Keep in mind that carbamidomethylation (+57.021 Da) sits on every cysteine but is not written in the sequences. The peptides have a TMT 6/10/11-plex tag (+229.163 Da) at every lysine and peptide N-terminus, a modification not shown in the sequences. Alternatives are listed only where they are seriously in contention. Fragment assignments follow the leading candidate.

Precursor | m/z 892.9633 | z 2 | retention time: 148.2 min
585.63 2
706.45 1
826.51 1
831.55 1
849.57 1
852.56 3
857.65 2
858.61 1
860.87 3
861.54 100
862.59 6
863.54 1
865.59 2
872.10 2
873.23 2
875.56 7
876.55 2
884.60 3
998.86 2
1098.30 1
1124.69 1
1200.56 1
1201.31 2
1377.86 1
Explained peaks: nothing assigned
Possible peptides:
* DM(ox)GLSLQWLYSAR, 0.60
* something unlisted, 0.40
Measured neutral mass: 1783.912 Da

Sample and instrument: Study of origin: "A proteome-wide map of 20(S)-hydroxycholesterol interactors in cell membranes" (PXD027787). Sample origin: Mus musculus. Sample conditions: strain: NIH3T3; material: cell lysate; extract: biotinylated 20(S)-hydroxycholesterol probe pulldown; method: TMT6plex labelling, real-time search. Protein cleavage by trypsin. Fragmentation: CID. Low-resolution MS/MS; allow 0.5 m/z on fragment masses.